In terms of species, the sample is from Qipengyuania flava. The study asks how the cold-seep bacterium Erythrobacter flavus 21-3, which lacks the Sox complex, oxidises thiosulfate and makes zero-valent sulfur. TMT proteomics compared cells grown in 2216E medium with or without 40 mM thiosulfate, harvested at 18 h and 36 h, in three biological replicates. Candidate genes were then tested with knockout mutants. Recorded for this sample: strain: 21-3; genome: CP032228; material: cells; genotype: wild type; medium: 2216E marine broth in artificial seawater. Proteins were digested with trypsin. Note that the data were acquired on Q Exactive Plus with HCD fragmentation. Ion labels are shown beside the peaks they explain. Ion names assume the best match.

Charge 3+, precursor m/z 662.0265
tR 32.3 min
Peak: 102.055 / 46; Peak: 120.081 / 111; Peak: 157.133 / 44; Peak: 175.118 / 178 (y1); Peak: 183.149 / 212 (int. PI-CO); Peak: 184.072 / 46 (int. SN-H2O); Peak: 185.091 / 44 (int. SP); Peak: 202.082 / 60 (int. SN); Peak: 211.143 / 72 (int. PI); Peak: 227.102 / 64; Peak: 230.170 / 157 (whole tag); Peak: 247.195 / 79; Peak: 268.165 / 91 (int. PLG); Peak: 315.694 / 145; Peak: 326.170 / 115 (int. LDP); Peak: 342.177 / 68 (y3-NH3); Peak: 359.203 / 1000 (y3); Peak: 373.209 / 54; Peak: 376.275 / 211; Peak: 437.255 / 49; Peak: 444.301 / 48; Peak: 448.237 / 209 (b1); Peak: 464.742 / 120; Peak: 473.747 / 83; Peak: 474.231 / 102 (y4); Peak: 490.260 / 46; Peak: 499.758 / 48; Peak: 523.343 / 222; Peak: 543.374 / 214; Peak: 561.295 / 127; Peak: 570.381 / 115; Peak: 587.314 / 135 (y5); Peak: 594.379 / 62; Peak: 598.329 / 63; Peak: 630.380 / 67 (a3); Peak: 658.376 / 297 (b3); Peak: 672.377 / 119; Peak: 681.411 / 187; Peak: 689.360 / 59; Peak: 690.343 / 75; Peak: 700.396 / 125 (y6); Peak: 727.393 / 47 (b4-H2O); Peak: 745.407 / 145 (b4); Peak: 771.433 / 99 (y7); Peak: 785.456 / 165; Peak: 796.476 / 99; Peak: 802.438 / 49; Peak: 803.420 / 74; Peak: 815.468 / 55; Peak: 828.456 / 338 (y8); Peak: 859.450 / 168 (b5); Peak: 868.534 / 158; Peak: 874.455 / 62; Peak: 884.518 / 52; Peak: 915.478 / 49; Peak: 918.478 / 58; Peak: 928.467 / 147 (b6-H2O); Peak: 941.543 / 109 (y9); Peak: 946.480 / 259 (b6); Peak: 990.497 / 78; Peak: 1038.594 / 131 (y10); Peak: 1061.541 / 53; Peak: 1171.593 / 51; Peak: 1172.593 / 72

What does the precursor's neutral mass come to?
Using (m/z − 1.00728) × 3, the mass is 1983.058 Da.

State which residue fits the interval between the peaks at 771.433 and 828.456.
gap=57.023; residue=glycine (G); residue mass=57.021

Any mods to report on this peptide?
Yes, this peptide carries a TMT 6/10/11-plex tag on the N-terminus and dioxidation on W1.

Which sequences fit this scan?
(+229.16)-W(+31.99)PISNSPLGALLDPSR
Confidence: probable
Runners-up: n/a

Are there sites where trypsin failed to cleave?
None were missed.

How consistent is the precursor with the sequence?
Calculated m/z 662.0282 implies an error of -2.6 ppm.

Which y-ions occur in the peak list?
y1, y3, y4, y5, y6, y7, y8, y9 and y10.

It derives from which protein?
Outer membrane lipoprotein carrier protein LolA (D0Y83_04185, A0A5P6N989), residues 113 to 128; number of other genes with the same peptide: 1.